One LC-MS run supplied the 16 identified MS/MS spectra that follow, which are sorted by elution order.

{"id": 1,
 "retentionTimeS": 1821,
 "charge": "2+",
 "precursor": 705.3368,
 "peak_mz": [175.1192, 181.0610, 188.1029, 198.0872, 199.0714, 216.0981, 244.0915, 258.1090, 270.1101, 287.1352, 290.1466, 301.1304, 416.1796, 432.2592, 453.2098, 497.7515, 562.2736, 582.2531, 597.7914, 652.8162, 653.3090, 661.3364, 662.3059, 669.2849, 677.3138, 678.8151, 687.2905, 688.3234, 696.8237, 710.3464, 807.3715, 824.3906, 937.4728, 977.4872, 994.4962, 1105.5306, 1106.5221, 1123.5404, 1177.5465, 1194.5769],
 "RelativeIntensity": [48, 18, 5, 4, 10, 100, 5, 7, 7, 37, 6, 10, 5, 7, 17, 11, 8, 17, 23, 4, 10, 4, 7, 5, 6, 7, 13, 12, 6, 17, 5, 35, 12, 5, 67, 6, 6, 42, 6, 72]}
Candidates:
#1 SQAEGLNKEYDR | very strong
Mass error: +0.5 ppm; Species: Bombyx mori
Matched peaks:
y1: 175.1192
y2: 290.1466
y3: 453.2098
y4: 582.2531
y5: 710.3464
y6: 824.3906
y7: 937.4728
y8: 994.4962
y8++: 497.7515
y9: 1123.5404
y9++: 562.2736
y10: 1194.5769
y10++: 597.7914
b2: 216.0981
b3: 287.1352
b4: 416.1796
y6-NH3: 807.3715
y9-H2O: 1105.5306
y9-NH3: 1106.5221
y10-NH3: 1177.5465
y11-H2O++: 652.8162
y11-NH3++: 653.3090
b2-H2O: 198.0872
b2-NH3: 199.0714
b3-NH3: 270.1101
a2: 188.1029
p-NH3++: 696.8237
internal AEG: 258.1090

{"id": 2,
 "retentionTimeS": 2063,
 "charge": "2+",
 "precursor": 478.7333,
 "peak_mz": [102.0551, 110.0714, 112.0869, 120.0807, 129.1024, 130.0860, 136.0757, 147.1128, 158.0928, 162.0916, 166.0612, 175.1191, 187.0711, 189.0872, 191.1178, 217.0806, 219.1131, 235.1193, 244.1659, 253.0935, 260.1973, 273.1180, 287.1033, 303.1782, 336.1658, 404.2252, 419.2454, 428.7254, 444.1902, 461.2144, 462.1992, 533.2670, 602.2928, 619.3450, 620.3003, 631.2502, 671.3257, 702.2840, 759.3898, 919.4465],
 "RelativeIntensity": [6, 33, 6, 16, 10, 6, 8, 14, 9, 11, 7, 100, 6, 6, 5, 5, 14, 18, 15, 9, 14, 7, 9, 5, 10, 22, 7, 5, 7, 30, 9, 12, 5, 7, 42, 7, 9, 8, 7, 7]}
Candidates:
#1 GEVHDFPR | strong
Mass error: +0.9 ppm
Matched peaks:
y1: 175.1191
y5: 671.3257
y5++: 336.1658
b2: 187.0711
y1-NH3: 158.0928
immonium E: 102.0551
immonium H: 110.0714
immonium R-NH3: 112.0869
immonium F: 120.0807

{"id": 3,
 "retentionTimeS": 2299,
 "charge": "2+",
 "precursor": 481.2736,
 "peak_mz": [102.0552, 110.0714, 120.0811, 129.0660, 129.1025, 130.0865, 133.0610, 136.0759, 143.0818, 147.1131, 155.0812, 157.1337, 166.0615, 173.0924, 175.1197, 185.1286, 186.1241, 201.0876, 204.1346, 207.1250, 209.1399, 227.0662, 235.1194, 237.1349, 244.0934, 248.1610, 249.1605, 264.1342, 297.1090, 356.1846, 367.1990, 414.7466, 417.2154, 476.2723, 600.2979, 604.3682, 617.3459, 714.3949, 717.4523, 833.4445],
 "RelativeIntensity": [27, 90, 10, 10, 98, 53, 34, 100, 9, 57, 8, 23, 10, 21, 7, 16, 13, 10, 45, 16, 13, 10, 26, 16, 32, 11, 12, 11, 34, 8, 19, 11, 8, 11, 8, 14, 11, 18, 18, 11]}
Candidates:
#1 DQLKDLTK isolated at M+1 | strong
Matched peaks:
y1: 147.1131
y2: 248.1610
y4: 476.2723
y5: 604.3682
y6: 717.4523
b2: 244.0934
b5: 600.2979
y1-H2O: 129.1025
y1-NH3: 130.0865
y7-NH3++: 414.7466
b2-NH3: 227.0662

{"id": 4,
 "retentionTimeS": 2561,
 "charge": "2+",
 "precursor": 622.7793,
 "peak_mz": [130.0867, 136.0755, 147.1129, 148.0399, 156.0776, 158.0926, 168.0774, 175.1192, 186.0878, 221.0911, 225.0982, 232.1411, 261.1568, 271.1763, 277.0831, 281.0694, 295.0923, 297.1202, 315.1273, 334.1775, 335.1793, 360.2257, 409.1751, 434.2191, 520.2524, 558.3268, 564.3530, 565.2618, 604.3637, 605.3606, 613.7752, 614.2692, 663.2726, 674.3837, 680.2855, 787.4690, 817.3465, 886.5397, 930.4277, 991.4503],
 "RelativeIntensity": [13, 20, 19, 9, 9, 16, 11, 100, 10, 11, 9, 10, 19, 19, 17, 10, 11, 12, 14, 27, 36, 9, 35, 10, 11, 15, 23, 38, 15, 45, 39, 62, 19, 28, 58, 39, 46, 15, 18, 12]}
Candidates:
#1 QGELHDMMQR | very strong
Mass error: +0.2 ppm
Matched peaks:
y1: 175.1192
y3: 434.2191
y5: 680.2855
y6: 817.3465
y6++: 409.1751
y7: 930.4277
b2: 186.0878
b3: 315.1273
b2-H2O: 168.0774
b3-H2O: 297.1202
b6-NH3: 663.2726
a2: 158.0926
p-H2O++: 613.7752
p-NH3++: 614.2692

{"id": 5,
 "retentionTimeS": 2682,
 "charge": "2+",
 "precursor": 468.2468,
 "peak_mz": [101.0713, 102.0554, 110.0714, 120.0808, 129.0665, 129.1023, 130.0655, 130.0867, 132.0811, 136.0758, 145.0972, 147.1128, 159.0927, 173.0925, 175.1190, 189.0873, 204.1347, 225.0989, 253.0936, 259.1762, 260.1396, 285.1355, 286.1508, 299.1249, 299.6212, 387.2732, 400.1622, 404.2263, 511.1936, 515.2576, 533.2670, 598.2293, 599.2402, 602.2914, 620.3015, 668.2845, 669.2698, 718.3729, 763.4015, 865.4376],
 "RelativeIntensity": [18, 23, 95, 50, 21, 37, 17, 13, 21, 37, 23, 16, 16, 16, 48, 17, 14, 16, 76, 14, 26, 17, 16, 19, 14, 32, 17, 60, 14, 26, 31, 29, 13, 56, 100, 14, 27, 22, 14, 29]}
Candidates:
#1 ATDIM(+15.99)IAGK | strong
Mass error: -0.3 ppm; Species: Bombyx mori
Matched peaks:
y1: 147.1128
y2: 204.1347
y7: 763.4015
b2: 173.0925
y1-H2O: 129.1023
y1-NH3: 130.0867
a2: 145.0972

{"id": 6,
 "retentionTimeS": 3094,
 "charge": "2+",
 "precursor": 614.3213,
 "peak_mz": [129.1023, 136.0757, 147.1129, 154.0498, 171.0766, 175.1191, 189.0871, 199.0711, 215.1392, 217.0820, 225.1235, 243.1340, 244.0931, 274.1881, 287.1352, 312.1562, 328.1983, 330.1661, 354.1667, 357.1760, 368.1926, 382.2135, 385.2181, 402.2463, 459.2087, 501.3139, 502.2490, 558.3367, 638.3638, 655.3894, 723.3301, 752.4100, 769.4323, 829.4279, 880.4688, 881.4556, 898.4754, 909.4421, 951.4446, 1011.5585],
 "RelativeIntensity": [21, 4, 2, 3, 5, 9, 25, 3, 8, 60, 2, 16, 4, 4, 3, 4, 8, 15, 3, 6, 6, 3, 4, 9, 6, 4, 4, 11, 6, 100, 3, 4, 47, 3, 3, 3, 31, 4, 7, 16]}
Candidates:
#1 SELENPGVQVR | very strong
Mass error: +2.1 ppm
Matched peaks:
y1: 175.1191
y2: 274.1881
y3: 402.2463
y4: 501.3139
y5: 558.3367
y6: 655.3894
y6++: 328.1983
y7: 769.4323
y7++: 385.2181
y8: 898.4754
y9: 1011.5585
b2: 217.0820
b3: 330.1661
b4: 459.2087
y6-NH3: 638.3638
y7-NH3: 752.4100
y8-H2O: 880.4688
y8-NH3: 881.4556
b2-H2O: 199.0711
b3-H2O: 312.1562
a2: 189.0871
internal EL-CO: 215.1392
internal EL-H2O: 225.1235
internal EL: 243.1340
internal EN: 244.0931
internal LEN: 357.1760
internal NPGV: 368.1926

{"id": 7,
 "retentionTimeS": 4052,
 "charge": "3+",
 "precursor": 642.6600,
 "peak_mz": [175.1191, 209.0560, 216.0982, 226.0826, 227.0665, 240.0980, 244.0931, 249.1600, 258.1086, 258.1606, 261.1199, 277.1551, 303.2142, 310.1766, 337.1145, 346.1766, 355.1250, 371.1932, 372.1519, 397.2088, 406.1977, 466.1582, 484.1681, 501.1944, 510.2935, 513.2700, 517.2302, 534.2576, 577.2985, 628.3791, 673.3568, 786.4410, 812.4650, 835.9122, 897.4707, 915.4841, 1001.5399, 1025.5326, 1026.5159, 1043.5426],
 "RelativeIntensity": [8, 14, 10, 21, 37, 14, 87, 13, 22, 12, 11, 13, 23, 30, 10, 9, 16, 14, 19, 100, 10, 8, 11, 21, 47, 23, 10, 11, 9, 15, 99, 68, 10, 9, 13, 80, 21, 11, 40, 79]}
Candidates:
#1 AALYDLTHDNPSPIDKR | strong
Mass error: -3.2 ppm
Matched peaks:
y1: 175.1191
y2: 303.2142
y5: 628.3791
y7: 812.4650
y14++: 835.9122
b5: 534.2576

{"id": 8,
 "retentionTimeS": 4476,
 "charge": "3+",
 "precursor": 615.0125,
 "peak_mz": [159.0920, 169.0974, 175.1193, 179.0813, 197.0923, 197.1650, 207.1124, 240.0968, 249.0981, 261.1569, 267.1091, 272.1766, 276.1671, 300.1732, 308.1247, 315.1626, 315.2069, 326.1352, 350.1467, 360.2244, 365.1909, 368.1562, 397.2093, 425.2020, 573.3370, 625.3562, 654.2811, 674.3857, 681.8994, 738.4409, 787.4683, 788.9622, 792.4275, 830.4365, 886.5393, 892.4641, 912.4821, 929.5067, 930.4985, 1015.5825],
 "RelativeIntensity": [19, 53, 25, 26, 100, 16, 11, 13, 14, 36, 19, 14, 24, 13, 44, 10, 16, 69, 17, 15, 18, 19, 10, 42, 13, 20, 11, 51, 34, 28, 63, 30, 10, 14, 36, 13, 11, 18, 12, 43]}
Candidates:
#1 (+42.01)-SHTILLVQPGPRPETR | strong
Mass error: +2.4 ppm; Species: Bombyx mori
Matched peaks:
y1: 175.1193
y2: 276.1671
y11++: 625.3562
y12++: 681.8994
y13++: 738.4409
y14++: 788.9622
b2: 267.1091
b3: 368.1562
y8-NH3: 892.4641
b2-H2O: 249.0981
b3-H2O: 350.1467

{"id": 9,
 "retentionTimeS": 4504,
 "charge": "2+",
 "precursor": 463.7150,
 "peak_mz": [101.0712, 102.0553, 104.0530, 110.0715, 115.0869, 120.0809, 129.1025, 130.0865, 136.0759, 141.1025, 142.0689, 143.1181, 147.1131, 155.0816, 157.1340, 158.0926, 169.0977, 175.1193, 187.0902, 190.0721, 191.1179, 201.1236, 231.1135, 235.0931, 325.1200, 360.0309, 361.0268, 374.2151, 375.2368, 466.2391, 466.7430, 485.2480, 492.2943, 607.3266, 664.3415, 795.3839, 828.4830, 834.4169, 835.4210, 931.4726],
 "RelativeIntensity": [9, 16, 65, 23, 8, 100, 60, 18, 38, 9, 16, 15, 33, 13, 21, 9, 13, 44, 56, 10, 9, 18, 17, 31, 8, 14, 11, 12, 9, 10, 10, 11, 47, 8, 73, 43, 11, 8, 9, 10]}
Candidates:
#1 MMGDFGLR | very strong
Mass error: +0.5 ppm
Matched peaks:
y1: 175.1193
y4: 492.2943
y5: 607.3266
y6: 664.3415
y7: 795.3839
y1-NH3: 158.0926
a2: 235.0931
immonium M: 104.0530
immonium F: 120.0809

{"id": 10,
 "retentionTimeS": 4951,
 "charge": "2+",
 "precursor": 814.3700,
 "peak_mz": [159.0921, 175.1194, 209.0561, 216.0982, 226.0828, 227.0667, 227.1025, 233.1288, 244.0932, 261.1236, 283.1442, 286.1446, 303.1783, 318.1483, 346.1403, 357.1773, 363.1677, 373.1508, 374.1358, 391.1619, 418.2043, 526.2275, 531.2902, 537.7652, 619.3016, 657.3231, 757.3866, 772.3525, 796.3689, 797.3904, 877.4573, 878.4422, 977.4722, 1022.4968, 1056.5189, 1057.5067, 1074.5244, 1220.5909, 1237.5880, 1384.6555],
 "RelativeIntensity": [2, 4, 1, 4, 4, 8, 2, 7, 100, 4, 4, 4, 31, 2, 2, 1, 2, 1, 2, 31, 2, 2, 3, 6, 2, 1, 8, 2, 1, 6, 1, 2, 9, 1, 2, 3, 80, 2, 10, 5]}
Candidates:
#1 DQFYPYGPELDQR | very strong
Mass error: -3.7 ppm; Species: Bombyx mori
Matched peaks:
y1: 175.1194
y2: 303.1783
y3: 418.2043
y4: 531.2902
y6: 757.3866
y8: 977.4722
y9: 1074.5244
y9++: 537.7652
y10: 1237.5880
y10++: 619.3016
y11: 1384.6555
b2: 244.0932
b3: 391.1619
y9-H2O: 1056.5189
y9-NH3: 1057.5067
b2-H2O: 226.0828
b2-NH3: 227.0667
b3-H2O: 373.1508
b3-NH3: 374.1358
a2: 216.0982
a3: 363.1677
internal PE: 227.1025
internal YP-CO: 233.1288
internal YP: 261.1236
internal PYG: 318.1483
internal LDQ: 357.1773
internal PYGPEL: 657.3231

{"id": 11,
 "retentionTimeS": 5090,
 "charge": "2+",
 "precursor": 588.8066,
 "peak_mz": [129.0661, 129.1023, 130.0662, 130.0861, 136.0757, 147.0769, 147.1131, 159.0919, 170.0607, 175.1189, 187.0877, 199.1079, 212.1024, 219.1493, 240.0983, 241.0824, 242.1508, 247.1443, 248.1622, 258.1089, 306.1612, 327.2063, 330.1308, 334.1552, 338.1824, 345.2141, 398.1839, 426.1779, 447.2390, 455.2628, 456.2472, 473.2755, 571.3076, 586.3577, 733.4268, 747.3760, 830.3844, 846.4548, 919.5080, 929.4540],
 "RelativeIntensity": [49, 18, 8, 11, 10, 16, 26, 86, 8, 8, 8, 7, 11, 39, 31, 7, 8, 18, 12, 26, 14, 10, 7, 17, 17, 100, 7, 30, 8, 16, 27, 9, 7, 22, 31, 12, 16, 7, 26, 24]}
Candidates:
#1 EQWFLQPTK | very strong
Mass error: +1.0 ppm
Matched peaks:
y1: 147.1131
y2: 248.1622
y3: 345.2141
y4: 473.2755
y5: 586.3577
y6: 733.4268
y7: 919.5080
b2: 258.1089
b7: 929.4540
y1-H2O: 129.1023
y1-NH3: 130.0861
y3-H2O: 327.2063
y4-H2O: 455.2628
y4-NH3: 456.2472
b2-H2O: 240.0983
b2-NH3: 241.0824
b3-H2O: 426.1779
internal PT: 199.1079
internal LQ: 242.1508
internal WF-CO: 306.1612
internal WF: 334.1552
internal WFL: 447.2390
immonium W: 159.0919

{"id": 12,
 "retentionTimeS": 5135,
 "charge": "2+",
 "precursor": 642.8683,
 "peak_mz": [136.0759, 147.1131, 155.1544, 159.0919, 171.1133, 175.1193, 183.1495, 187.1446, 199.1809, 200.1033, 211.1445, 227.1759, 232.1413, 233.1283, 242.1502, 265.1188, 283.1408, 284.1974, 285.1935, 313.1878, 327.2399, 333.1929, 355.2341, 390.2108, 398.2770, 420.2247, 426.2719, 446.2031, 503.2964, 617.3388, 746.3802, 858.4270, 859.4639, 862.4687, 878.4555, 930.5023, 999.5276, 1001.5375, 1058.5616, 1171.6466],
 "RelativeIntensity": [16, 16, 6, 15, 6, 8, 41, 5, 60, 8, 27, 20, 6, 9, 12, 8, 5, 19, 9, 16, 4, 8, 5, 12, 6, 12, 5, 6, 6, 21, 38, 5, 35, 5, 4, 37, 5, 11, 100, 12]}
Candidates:
#1 ILGAALENLSAGR | very strong
Mass error: +1.8 ppm
Matched peaks:
y1: 175.1193
y2: 232.1413
y4: 390.2108
y5: 503.2964
y6: 617.3388
y7: 746.3802
y8: 859.4639
y9: 930.5023
y10: 1001.5375
y11: 1058.5616
y12: 1171.6466
b2: 227.1759
b3: 284.1974
b4: 355.2341
b5: 426.2719
a2: 199.1809
a4: 327.2399
a5: 398.2770
internal LG: 171.1133
internal GAA: 200.1033
internal LGA: 242.1502
internal LGAA: 313.1878

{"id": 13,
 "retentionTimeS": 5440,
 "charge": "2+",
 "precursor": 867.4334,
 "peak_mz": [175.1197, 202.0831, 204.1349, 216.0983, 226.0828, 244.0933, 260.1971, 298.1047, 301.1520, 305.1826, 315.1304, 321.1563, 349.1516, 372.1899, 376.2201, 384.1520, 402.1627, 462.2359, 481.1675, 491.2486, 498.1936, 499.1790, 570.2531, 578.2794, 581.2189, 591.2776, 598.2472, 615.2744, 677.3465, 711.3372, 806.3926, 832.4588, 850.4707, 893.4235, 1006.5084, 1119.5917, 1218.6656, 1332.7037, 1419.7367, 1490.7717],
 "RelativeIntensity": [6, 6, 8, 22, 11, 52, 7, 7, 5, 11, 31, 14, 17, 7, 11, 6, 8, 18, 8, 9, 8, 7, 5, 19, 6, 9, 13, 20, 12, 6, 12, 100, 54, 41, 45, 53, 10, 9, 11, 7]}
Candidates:
#1 NEASNVILSEVSDATGK | very strong
Mass error: +2.5 ppm; Species: Bombyx mori
Matched peaks:
y2: 204.1349
y3: 305.1826
y4: 376.2201
y5: 491.2486
y6: 578.2794
y7: 677.3465
y8: 806.3926
y9: 893.4235
y10: 1006.5084
y11: 1119.5917
y12: 1218.6656
y13: 1332.7037
y14: 1419.7367
y15: 1490.7717
b2: 244.0933
b3: 315.1304
b4: 402.1627
b6: 615.2744
b2-H2O: 226.0828
b3-NH3: 298.1047
b4-H2O: 384.1520
b5-H2O: 498.1936
b5-NH3: 499.1790
b6-NH3: 598.2472
b7-NH3: 711.3372
a2: 216.0983
internal SN: 202.0831
internal SNV: 301.1520
internal ASNV: 372.1899

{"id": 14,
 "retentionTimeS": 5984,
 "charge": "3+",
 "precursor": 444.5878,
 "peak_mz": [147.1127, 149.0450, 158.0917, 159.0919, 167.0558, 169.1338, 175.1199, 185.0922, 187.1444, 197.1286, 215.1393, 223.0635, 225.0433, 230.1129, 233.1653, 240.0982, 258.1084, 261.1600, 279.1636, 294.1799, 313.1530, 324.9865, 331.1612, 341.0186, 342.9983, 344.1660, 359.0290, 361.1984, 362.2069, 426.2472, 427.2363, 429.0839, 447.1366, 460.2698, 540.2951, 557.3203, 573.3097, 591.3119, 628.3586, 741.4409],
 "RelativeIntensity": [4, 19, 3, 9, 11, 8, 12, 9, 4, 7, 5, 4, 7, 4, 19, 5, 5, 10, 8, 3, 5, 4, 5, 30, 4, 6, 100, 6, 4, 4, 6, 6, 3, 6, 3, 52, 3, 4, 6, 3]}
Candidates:
#1 FITTQLAPVWR | very strong
Mass error: +1.4 ppm; Species: Bombyx mori
Matched peaks:
y1: 175.1199
y2: 361.1984
y3: 460.2698
y4: 557.3203
y4++: 279.1636
y5: 628.3586
y6: 741.4409
b2: 261.1600
b3: 362.2069
b5: 591.3119
y1-NH3: 158.0917
y4-NH3: 540.2951
b5-H2O: 573.3097
a2: 233.1653
internal TTQ-H2O: 313.1530
internal TTQ: 331.1612
immonium W: 159.0919

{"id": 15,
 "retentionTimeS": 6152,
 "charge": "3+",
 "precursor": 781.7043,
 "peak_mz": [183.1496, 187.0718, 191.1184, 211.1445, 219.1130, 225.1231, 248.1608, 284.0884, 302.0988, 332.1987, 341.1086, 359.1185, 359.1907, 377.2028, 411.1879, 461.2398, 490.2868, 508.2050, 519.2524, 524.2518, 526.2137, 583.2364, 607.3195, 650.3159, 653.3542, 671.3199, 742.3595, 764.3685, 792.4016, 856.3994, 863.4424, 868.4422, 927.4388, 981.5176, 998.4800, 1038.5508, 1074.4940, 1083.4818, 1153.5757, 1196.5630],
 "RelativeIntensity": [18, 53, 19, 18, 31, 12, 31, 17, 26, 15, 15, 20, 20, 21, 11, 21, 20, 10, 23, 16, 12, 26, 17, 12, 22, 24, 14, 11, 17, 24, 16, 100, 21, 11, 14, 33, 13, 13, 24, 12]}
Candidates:
#1 AFIEINEEGAEAAAANAFTM(+15.99)TR | strong
Mass error: +2.6 ppm
Matched peaks:
y4: 524.2518
y5: 671.3199
y6: 742.3595
y7: 856.3994
y8: 927.4388
y9: 998.4800
b2: 219.1130
b3: 332.1987
b4: 461.2398
y5-CH4SO: 607.3195
y7-CH4SO: 792.4016
y8-CH4SO: 863.4424
a2: 191.1184

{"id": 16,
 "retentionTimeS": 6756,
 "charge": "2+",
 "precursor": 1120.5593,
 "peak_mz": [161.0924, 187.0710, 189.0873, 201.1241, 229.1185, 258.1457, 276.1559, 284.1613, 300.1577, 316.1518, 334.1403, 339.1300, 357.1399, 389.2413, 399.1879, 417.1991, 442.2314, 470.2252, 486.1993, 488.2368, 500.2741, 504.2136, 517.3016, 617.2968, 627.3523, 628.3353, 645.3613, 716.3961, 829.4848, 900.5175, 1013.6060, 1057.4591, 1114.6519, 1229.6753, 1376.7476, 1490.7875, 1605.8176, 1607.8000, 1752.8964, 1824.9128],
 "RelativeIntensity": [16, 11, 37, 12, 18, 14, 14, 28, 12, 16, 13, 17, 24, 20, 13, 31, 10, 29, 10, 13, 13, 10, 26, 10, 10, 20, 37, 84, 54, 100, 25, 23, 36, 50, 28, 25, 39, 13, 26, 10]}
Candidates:
#1 TSIDAFDNFDTIALAQQLEK | very strong
Mass error: +1.4 ppm; Species: Bombyx mori
Matched peaks:
y2: 276.1559
y3: 389.2413
y4: 517.3016
y5: 645.3613
y6: 716.3961
y7: 829.4848
y8: 900.5175
y9: 1013.6060
y10: 1114.6519
y11: 1229.6753
y12: 1376.7476
y13: 1490.7875
y14: 1605.8176
y15: 1752.8964
b2: 189.0873
b4: 417.1991
b5: 488.2368
y2-H2O: 258.1457
y4-NH3: 500.2741
y5-H2O: 627.3523
y5-NH3: 628.3353
b3-H2O: 284.1613
b4-H2O: 399.1879
b5-H2O: 470.2252
b6-H2O: 617.2968
a2: 161.0924
internal DA: 187.0710
internal SI: 201.1241
internal ID: 229.1185
internal IDA: 300.1577
internal SID: 316.1518
internal DAF: 334.1403

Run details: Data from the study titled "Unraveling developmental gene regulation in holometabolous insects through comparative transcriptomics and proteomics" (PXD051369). The specimen is from Bombyx mori. Cryo-milled whole animals lysed in LDS/DTT, short NuPAGE gel run, in-gel trypsin digestion, C18 StageTips; 50 cm C18 nanoLC, Orbitrap Exploris 480, positive mode, top-20 DDA; MaxQuant LFQ. Sample conditions: material: whole animal; time: egg, freshly laid (white); stage: egg. The enzyme used for digestion was trypsin. Data were collected with HCD fragmentation on Orbitrap Exploris 480.